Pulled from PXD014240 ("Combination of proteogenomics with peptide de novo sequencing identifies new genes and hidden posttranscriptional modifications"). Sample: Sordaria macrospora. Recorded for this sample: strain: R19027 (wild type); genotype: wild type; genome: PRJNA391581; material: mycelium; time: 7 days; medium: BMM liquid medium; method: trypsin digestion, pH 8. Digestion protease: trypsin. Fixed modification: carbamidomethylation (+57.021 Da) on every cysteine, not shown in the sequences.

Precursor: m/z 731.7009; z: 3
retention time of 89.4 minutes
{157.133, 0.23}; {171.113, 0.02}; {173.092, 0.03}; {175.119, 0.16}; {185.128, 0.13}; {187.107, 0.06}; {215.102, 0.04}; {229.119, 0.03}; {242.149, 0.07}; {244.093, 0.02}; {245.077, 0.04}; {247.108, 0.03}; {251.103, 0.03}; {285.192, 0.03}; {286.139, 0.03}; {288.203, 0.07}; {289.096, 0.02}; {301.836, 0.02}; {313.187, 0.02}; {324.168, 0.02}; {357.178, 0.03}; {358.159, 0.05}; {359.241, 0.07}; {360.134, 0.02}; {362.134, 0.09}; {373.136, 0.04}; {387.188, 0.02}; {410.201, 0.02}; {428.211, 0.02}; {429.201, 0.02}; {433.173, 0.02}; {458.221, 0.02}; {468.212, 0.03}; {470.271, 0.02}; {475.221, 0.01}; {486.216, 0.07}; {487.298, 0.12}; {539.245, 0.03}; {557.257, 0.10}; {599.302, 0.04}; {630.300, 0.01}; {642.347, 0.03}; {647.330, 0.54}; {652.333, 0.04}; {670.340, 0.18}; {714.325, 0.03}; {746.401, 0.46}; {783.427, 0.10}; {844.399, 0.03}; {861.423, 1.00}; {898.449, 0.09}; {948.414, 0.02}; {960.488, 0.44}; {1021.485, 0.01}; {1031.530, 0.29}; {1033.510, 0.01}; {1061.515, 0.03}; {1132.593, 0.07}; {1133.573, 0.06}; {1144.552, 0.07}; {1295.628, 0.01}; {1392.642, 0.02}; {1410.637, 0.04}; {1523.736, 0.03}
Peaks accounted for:
861.42 → y7
647.33 → y5
746.40 → y6
960.49 → y8
1031.53 → y9
157.13 → a2
670.34 → b7
175.12 → y1
185.13 → b2
487.30 → y4
783.43 → b8
557.26 → b6
898.45 → b9
288.20 → y2
359.24 → y3
242.15 → b3
1144.55 → b11-H2O
187.11 → int(VD-CO)
358.16 → int(DEI)
373.14 → int(GADE)
652.33 → b7-H2O
215.10 → int(VD)
245.08 → int(DE)
539.25 → b6-H2O
229.12 → int(ID)
642.35 → a7
173.09 → int(TA)
1061.52 → b10
285.19 → a4
844.40 → y7-NH3
286.14 → int(AVD)
1523.74 → y13
357.18 → int(LGAD)
171.11 → int(LG)
428.21 → b5
313.19 → b4
244.09 → int(GAD)
470.27 → y4-NH3
410.20 → b5-H2O
360.13 → int(CQA)
289.10 → int(CQ)
387.19 → int(TAVD)
324.17 → y5(2+)
1295.63 → y11
630.30 → y5-NH3
Ranked matches:
1. ALGADEIIDYTAVDVCQALR (99%)
Mods: only the fixed ones | Theoretical neutral mass: 2192.0783 Da | Error: +1.2 ppm | Intensity explained: 89% | Bonds covered: 18 of 19 | Protein: Enoyl reductase (ER) domain-containing protein (SMACR_05628, A0A8S8ZIR0) | Precursor neutral mass: 2192.081 Da | Residues the ladder does not order: A1-L2